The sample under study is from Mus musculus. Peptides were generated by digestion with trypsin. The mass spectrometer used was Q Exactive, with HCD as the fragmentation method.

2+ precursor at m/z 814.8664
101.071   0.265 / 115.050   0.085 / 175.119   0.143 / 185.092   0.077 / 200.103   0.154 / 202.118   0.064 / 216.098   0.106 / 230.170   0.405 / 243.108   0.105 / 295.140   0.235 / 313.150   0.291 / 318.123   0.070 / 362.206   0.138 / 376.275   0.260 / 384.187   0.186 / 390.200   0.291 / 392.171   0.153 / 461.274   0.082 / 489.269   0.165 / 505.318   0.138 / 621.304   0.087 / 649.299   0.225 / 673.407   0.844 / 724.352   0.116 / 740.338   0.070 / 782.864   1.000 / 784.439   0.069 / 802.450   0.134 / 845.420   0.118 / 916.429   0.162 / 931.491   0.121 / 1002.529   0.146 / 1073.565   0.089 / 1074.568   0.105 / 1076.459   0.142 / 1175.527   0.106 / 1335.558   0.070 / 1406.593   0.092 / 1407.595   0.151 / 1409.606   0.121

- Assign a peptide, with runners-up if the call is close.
  [TMT6plex]-C[Carbamidomethyl]VC[Carbamidomethyl]PVSNTM[Oxidation]C[Carbamidomethyl]R - 0.99

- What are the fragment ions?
  175.119 (y1); 390.200 (b1); 489.269 (b2); 649.299 (b3); 845.420 (b5); 318.123 (y2-NH3); 916.429 (y8-CH4SO); 1076.459 (y9-CH4SO); 1175.527 (y10-CH4SO); 362.206 (a1); 461.274 (a2); 621.304 (a3); 782.864 (precursor-CH4SO^2+); 230.170 (whole tag)